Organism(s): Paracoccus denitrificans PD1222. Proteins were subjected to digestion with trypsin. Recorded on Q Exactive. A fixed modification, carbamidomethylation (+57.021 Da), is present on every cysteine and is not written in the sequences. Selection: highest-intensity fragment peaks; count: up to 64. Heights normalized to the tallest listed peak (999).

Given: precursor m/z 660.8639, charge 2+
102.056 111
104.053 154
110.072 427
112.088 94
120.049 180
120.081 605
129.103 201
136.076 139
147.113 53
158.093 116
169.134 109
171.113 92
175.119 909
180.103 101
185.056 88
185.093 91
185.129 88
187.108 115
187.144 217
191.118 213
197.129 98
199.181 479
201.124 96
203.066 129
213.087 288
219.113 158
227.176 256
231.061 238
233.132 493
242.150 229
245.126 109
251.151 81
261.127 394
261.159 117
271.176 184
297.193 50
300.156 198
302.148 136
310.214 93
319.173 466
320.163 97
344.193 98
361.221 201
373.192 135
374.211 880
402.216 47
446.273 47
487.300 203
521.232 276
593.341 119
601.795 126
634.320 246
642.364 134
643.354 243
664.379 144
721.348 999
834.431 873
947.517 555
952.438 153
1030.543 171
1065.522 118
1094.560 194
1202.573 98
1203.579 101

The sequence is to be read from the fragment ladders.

Precursor neutral mass is 1319.713 Da (m/z 660.8639, charge state 2+).

We read the y series from the C-terminus, starting from water plus a proton (19.018):
y1 175.119: +156.101 = R
y3 319.173: +144.054 = possibly G + S (order not shown)
y5 521.232: +202.059 = possibly A + M, or D + S (order not shown)
y6 634.320: +113.088 = L/I
y7 721.348: +87.028 = S
y8 834.431: +113.083 = L/I
y9 947.517: +113.086 = L/I
y10 1094.560: +147.043 = M(+15.99)
Interval from the last y ion to the full peptide (MH+): 226.16 = maybe L/I + L/I

b ladder from the N-terminus, baseline proton = 1.007:
b2 227.176: +226.169 = maybe L/I + L/I
b3 374.211: +147.035 = M(+15.99)
b4 487.300: +113.089 = L/I

From these steps alone: (226.169 Da)M[+15.9949]LLSL(202.059 Da)(144.054 Da)R. L = Leu or Ile.

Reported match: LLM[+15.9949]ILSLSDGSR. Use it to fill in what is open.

Gap 226.169 -> LL (226.168)
Gap 202.059 -> SD (202.059)
Gap 144.054 -> GS (144.053)
The whole peptide comes to 1319.712 Da, against 1319.713 measured.

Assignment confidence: 99%
Annotated peaks: y1 175.12, y3 319.17, y5 521.23, y6 634.32, y7 721.35, y8 834.43, y9 947.52, y10 1094.56, b2 227.18, b3 374.21, b4 487.30, y1-NH3 158.09, y2-NH3 245.13, y3-NH3 302.15, b3-CH4SO 310.21, a2 199.18, SD-H2O internal 185.06, LS internal 201.12, SD internal 203.07, LM[+15.9949]-CO internal 233.13, LM[+15.9949] internal 261.13, imm. M 104.05, imm. R-NH3 112.09